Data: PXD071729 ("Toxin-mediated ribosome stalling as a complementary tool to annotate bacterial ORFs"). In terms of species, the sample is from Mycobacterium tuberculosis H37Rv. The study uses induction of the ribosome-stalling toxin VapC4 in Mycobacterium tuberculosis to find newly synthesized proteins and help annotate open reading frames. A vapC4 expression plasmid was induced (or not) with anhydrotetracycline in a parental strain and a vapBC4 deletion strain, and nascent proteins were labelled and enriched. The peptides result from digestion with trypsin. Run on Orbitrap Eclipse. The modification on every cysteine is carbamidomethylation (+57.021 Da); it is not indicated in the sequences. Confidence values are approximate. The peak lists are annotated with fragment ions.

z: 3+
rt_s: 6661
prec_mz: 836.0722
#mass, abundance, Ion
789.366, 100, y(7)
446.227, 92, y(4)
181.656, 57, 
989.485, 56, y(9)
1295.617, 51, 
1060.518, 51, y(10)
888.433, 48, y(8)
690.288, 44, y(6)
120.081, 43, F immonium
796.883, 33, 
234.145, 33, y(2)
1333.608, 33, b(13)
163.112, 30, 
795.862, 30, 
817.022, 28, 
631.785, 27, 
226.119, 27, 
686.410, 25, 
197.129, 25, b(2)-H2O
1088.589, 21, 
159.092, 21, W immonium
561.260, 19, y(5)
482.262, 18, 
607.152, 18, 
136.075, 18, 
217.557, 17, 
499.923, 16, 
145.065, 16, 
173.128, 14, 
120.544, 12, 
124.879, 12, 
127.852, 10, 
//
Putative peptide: LTFGGEDIGWEGALATVVEDPDSK (90%)
Calculated mass: 2505.1911 Da
Matched intensity: 54%
Bonds covered: 9 of 23
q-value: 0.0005
Stretches of unproven order: L1-A13, P21-D22, S23-K24